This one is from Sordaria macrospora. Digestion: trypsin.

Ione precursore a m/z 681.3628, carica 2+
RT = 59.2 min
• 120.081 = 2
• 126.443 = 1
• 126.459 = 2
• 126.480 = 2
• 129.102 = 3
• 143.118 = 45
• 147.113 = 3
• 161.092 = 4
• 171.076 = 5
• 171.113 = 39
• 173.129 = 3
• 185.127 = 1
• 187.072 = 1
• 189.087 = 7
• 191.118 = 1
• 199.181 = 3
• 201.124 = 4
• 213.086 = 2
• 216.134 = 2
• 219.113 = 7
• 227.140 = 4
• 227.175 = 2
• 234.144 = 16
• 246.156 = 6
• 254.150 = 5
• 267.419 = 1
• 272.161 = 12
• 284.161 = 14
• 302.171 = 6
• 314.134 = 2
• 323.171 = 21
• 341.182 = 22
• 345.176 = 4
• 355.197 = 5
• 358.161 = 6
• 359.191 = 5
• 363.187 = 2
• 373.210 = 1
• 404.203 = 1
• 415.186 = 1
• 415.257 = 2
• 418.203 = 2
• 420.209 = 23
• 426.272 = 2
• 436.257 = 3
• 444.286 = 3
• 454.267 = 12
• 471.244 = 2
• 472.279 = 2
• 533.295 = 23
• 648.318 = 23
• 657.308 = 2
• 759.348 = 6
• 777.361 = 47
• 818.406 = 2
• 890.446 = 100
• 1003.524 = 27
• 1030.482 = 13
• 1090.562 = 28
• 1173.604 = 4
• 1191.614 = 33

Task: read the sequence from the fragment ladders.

The 2+ precursor at m/z 681.3628 corresponds to a neutral mass of 1360.711 Da.

y ladder, read from the C-terminal end, beginning with water plus a proton (19.018):
y1 147.113: +128.095 = K
y2 234.144: +87.031 = S
y3 363.187: +129.043 = E
y4 420.209: +57.022 = G
y5 533.295: +113.086 = L/I
y6 648.318: +115.023 = D
y7 777.361: +129.043 = E
y8 890.446: +113.085 = L/I
y9 1003.524: +113.078 = L/I
y10 1090.562: +87.038 = S
y11 1191.614: +101.052 = T
Mass difference, last y ion to MH+: 170.10 = maybe A + V, or G + L/I; order not shown

b-ion ladder, read starting at the N-terminus, from a single proton (1.007):
b2 171.113: +170.106 = maybe A + V, or G + L/I; order not shown
b3 272.161: +101.048 = T
b4 359.191: +87.030 = S
b5 472.279: +113.088 = L/I

Sequence with mass gaps: [gap 170.106]TSLLEDLGESK. Read L as L or I.

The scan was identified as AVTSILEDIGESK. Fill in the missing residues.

- AV: calculated 170.106, observed 170.106
Peptide mass: 1360.709 Da (calculated).

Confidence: 0.99
Matched peaks: 890.446 (y8) | 777.361 (y7) | 143.118 (a2) | 171.113 (b2) | 1191.614 (y11) | 1090.562 (y10) | 1003.524 (y9) | 533.295 (y5) | 648.318 (y6) | 420.209 (y4) | 341.182 (b4-H2O) | 234.144 (y2) | 284.161 (TSI-H2O internal) | 454.267 (b5-H2O) | 272.161 (b3) | 189.087 (TS internal) | 358.161 (LED internal) | 759.348 (y7-H2O) | 302.171 (TSI internal) | 254.150 (b3-H2O) | 171.076 (TS-H2O internal) | 359.191 (b4) | 201.124 (VT internal) | 1173.604 (y11-H2O) | 161.092 (TS-CO internal) | 345.176 (y3-H2O) | 199.181 (IL-CO internal) | 147.113 (y1) | 129.102 (y1-H2O) | 173.129 (VT-CO internal) | 363.187 (y3) | 415.257 (TSIL internal) | 471.244 (ILED internal) | 472.279 (b5) | 227.175 (IL internal) | 216.134 (y2-H2O) | 187.072 (GE internal)